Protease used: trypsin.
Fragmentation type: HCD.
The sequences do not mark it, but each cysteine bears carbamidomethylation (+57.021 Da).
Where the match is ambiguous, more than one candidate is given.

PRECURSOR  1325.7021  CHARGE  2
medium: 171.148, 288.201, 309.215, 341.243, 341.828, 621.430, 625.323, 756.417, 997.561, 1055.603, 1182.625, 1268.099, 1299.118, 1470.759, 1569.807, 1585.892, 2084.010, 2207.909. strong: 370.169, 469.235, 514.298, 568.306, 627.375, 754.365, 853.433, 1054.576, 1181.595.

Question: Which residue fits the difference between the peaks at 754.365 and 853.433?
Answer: A residue mass of 99.068, that of valine (V), matches the observed gap of 99.068.

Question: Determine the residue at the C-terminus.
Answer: Arginine [R].

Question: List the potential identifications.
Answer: {"[Acetyl]-AQAGVVGEVTQVLCAAGGALELPELR": "90%"}

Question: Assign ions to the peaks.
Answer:
ion	m/z
y4	514.298
b5	469.235
y10	1054.576
b4	370.169
b8	754.365
b6	568.306
b9	853.433
b12	1181.595
y5	627.375
y2	288.201
y9	997.561
b7	625.323
y6	756.417